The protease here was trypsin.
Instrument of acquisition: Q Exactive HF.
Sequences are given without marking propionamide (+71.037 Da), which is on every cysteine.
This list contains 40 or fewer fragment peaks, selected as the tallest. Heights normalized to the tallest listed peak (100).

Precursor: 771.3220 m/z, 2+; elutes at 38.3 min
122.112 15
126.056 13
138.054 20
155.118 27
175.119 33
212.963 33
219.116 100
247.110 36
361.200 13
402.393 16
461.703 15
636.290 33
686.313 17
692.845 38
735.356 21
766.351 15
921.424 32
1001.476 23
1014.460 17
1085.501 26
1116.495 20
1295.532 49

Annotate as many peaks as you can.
{"y1 +R": 175.119, "y2 +W": 361.200, "y4 +QM(+15.99)": 636.290, "y5 +V": 735.356, "y7 +GE": 921.424, "y11": 1295.532, "b2 +M(+15.99)V": 247.110, "y9-CH4SO": 1001.476, "a2": 219.116}

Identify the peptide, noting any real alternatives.
M(+15.99)VDDGSGEVQM(+15.99)WR
Conf.: 0.99
Next best: none in contention

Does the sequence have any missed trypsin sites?
None were missed.

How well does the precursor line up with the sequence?
Theoretical m/z 771.3216; mass error +0.5 ppm.

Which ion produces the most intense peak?
m/z 219.116 is labelled a2, which refers to the first 2 residues (MV), charge 1+, minus CO.

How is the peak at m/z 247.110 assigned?
Ion b2 is the peak at m/z 247.110: the first 2 residues (MV), charge 1+.